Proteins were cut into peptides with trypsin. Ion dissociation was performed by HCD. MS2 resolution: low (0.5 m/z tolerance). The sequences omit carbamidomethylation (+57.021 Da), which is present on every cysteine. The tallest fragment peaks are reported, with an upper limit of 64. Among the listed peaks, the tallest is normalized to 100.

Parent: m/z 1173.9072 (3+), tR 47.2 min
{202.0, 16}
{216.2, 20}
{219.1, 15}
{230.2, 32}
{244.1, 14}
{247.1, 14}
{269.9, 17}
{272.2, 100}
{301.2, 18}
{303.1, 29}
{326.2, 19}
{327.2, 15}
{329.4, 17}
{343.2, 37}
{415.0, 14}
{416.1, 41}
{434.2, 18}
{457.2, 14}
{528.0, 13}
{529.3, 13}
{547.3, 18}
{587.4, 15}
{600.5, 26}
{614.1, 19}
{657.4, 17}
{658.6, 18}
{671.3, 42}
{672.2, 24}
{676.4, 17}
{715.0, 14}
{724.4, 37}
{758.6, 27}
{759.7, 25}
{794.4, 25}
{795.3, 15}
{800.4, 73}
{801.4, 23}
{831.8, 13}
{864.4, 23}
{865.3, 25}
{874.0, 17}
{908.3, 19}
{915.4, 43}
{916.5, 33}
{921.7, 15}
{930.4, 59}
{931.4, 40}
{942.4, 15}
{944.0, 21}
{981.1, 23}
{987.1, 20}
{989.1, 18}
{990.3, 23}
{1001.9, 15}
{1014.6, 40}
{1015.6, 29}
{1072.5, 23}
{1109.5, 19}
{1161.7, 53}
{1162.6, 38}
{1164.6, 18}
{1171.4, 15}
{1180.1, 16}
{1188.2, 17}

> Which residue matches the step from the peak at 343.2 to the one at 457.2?
They sit 114.0 apart, and that matches asparagine (N) (residue mass 114.0).

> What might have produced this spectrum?
SAIANAEHNYEM(ox)DANNLVVSQAFVDEGPTLKR (probable)

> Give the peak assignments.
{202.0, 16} ?
{216.2, 20} ?
{219.1, 15} ?
{230.2, 32} ?
{244.1, 14} a3
{247.1, 14} ?
{269.9, 17} ?
{272.2, 100} b3
{301.2, 18} ?
{303.1, 29} y2
{326.2, 19} ?
{327.2, 15} ?
{329.4, 17} ?
{343.2, 37} b4
{415.0, 14} ?
{416.1, 41} y3
{434.2, 18} ?
{457.2, 14} b5
{528.0, 13} ?
{529.3, 13} ?
{547.3, 18} ?
{587.4, 15} ?
{600.5, 26} ?
{614.1, 19} ?
{657.4, 17} b7
{658.6, 18} ?
{671.3, 42} y6
{672.2, 24} ?
{676.4, 17} ?
{715.0, 14} ?
{724.4, 37} y13^2
{758.6, 27} ?
{759.7, 25} ?
{794.4, 25} b8
{795.3, 15} b8 M+1
{800.4, 73} y7
{801.4, 23} y7 M+1
{831.8, 13} ?
{864.4, 23} ?
{865.3, 25} ?
{874.0, 17} ?
{908.3, 19} b9
{915.4, 43} y8
{916.5, 33} ?
{921.7, 15} ?
{930.4, 59} ?
{931.4, 40} ?
{942.4, 15} ?
{944.0, 21} ?
{981.1, 23} ?
{987.1, 20} ?
{989.1, 18} ?
{990.3, 23} ?
{1001.9, 15} ?
{1014.6, 40} y9
{1015.6, 29} y9 M+1
{1072.5, 23} ?
{1109.5, 19} ?
{1161.7, 53} y10
{1162.6, 38} y10 M+1
{1164.6, 18} ?
{1171.4, 15} ?
{1180.1, 16} b22^2
{1188.2, 17} ?

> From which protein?
Large ribosomal subunit protein uL22 (rplV, A0AAX3RSH9), residues 53 to 84.

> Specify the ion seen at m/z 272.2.
Peak m/z 272.2 -> b3: the first 3 residues (SAI), charge 1+.

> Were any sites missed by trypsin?
missed=1; after K31.

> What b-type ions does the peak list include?
b3, b4, b5, b7, b8, b9 and b22.